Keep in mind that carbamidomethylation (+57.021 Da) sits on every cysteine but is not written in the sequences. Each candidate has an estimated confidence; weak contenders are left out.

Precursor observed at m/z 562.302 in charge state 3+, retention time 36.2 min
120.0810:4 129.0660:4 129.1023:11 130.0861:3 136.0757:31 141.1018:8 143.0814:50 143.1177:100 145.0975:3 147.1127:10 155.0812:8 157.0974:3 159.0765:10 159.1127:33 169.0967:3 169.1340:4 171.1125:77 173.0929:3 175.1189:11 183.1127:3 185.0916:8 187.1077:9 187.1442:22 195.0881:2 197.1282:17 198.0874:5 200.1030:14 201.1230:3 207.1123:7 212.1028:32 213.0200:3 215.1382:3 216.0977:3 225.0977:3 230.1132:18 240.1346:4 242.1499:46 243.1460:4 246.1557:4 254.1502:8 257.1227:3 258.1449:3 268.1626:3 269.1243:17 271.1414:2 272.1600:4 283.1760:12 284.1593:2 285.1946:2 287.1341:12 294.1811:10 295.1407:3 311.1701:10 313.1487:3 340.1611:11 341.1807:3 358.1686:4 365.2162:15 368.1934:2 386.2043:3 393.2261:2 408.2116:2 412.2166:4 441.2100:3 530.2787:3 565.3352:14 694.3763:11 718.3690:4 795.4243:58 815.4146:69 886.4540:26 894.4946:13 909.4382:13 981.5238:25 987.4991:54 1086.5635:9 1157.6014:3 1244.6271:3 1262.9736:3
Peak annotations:
immonium F	120.0810
internal AG	129.0660
internal AP-CO	141.1018
a2	143.1177
internal TA-CO	145.0975
internal TA-H2O	155.0812
internal PS-CO	157.0974
internal AS	159.0765
internal AP	169.0967
b2	171.1125
internal TA	173.0929
y1	175.1189
internal VT-H2O	183.1127
internal PS	185.0916
internal GAS-H2O	198.0874
internal AAG	200.1030
internal VT	201.1230
internal GAS	216.0977
internal SAV-H2O	240.1346
b3	242.1499
y2	246.1557
internal AVT-H2O	254.1502
internal SAV	258.1449
internal AAGA	271.1414
internal AVT	272.1600
internal AGAS	287.1341
y3	393.2261
y7^2	408.2116
y4	530.2787
y6	718.3690
y7	815.4146
y8	886.4540
y9	987.4991
y10	1086.5635
y11	1157.6014
y12	1244.6271
Candidate sequences:
* GLAAGASAVTAPSTHFAR: 90%
Modifications: none; Theoretical neutral mass: 1683.8693 Da; Neutral mass: 1683.884 Da
Another precursor seems to contribute: AASVTETVAFK, charge 2, m/z 562.30; its peaks: b2 143.0814, y1 147.1127, b3 230.1132, y2 294.1811, y3 365.2162, y5 565.3352, y6 694.3763, y7 795.4243, y8 894.4946, y9 981.5238

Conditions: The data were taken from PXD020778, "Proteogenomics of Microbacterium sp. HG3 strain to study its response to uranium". The sample was prepared from Microbacterium sp. Experimental condition: strain: HG3. The sample was digested using trypsin. Instrument for these spectra: Q Exactive HF.